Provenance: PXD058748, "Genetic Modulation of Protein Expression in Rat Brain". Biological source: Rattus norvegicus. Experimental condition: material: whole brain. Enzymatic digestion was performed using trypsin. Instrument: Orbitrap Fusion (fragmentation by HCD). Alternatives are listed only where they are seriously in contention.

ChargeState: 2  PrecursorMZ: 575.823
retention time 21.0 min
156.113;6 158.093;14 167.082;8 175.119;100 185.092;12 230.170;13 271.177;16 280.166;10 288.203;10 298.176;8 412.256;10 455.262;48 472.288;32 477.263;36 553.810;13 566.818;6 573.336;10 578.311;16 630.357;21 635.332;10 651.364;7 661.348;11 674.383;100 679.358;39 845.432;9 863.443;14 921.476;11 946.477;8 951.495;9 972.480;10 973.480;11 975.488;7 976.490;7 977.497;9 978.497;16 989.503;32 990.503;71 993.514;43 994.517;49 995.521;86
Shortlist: {"[TMTpro]-GDTTPSLR": 0.99}
Formula: C42[13C]7H84N12[15N]2O17; Protein's organism: Rattus norvegicus; Order not shown by the fragments: G1-D2, P5-S6
Assigned peaks: 175.12: y1, 288.20: y2, 472.29: y4, 573.34: y5, 674.38: y6, 477.26: b2, 578.31: b3, 679.36: b4, 863.44: b6, 158.09: y1-NH3, 271.18: y2-NH3, 455.26: y4-NH3, 661.35: b4-H2O, 845.43: b6-H2O, 651.36: a4, 566.82: precursor-H2O++, 167.08: int PS-H2O, 185.09: int PS, 280.17: int PSL-H2O, 298.18: int PSL